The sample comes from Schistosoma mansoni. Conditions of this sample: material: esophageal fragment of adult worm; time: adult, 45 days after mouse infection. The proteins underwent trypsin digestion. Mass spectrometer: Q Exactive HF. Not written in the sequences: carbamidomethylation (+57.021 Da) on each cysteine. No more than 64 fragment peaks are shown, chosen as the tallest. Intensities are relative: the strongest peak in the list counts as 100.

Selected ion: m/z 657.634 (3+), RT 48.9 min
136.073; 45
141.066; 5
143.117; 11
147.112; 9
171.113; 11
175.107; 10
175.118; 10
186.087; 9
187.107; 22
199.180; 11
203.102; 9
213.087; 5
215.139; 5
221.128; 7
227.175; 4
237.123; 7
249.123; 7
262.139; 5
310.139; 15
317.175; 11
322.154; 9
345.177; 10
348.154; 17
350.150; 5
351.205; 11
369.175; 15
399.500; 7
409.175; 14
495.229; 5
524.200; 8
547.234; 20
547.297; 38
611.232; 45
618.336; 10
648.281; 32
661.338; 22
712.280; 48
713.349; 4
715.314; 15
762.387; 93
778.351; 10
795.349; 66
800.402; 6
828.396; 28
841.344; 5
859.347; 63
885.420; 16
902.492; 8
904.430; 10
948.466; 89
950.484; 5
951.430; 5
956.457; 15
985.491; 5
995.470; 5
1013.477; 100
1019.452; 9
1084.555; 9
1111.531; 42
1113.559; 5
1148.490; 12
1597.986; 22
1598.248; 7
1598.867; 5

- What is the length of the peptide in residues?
  Length: 19 residues.

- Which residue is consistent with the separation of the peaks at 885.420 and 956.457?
  Here the gap is 71.037, a match for alanine (A) with its residue mass of 71.037.

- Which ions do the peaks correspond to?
  147.112 y1 +K
262.139 y2 +D
409.175 y3 +M[+15.9949]
524.200 y4 +D
611.232 y5 +S
712.280 y6 +T
859.347 y7 +F
186.087 b2 +AN
495.229 b5 +ATH
715.314 b7 +YG
828.396 b8 +L
885.420 b9 +G
956.457 b10 +A
1013.477 b11 +G
345.177 y3-CH4SO
547.234 y5-CH4SO
648.281 y6-CH4SO
795.349 y7-CH4SO
841.344 y7-H2O
995.470 b11-H2O
800.402 a8

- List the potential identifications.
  {"ANATHYGLGAGVFTSDM[+15.9949]DK": "confident"}
Apparently also in the isolation window: TTYWTNPQFR, charge 2, m/z 657.32; its peaks: y1 175.118, b2 203.102, y4 547.297, y5 661.338, y6 762.387, y7 948.466, y8 1111.531